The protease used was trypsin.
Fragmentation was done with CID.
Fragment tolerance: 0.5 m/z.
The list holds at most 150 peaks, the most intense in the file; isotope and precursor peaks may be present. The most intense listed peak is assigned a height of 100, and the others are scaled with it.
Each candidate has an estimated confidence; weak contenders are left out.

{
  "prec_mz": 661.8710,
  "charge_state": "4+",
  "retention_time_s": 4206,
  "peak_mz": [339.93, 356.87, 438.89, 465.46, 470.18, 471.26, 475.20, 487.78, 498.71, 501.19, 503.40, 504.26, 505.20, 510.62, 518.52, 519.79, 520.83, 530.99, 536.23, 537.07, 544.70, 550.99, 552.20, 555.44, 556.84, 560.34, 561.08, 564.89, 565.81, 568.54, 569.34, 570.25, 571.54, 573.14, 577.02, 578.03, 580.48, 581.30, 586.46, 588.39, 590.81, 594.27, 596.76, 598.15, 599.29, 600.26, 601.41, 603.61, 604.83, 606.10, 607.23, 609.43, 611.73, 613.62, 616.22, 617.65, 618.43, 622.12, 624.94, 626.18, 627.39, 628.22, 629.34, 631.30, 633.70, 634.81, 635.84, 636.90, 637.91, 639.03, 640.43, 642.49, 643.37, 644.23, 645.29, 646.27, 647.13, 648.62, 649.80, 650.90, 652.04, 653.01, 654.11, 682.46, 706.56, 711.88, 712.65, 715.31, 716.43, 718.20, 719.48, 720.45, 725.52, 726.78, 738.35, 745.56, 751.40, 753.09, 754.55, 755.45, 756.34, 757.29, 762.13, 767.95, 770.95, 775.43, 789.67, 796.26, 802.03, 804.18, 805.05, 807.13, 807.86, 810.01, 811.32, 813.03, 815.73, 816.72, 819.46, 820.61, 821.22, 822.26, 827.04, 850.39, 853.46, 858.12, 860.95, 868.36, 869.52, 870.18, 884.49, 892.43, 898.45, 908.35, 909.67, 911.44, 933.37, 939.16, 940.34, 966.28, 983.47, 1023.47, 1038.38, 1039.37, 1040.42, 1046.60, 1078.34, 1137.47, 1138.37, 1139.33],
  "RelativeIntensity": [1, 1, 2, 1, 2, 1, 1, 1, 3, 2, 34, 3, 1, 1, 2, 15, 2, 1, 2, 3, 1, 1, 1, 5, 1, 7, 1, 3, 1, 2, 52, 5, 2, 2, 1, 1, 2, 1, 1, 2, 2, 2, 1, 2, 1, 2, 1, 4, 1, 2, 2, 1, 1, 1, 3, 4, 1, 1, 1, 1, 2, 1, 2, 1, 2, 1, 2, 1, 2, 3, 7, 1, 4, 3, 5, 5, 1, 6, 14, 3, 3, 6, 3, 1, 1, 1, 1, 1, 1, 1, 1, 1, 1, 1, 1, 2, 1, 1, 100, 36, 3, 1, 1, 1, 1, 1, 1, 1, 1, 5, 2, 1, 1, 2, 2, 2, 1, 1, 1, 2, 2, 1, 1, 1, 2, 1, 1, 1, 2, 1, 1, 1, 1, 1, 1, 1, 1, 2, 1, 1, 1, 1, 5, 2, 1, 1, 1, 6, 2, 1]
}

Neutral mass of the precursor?
Mass (neutral) 2643.455 Da, computed as (m/z − 1.00728) × 4.

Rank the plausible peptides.
TEHVPPYDVVPSMRPIILVGPSLK (high, 95%)

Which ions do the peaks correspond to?
501.19: y5, 754.55: y14 2+, 503.40: y14 3+, 804.18: y15 2+, 1038.38: b9, 519.79: b9 2+, 1137.47: b10, 643.37: b6-H2O, 1039.37: b9 13C, 1138.37: b10 13C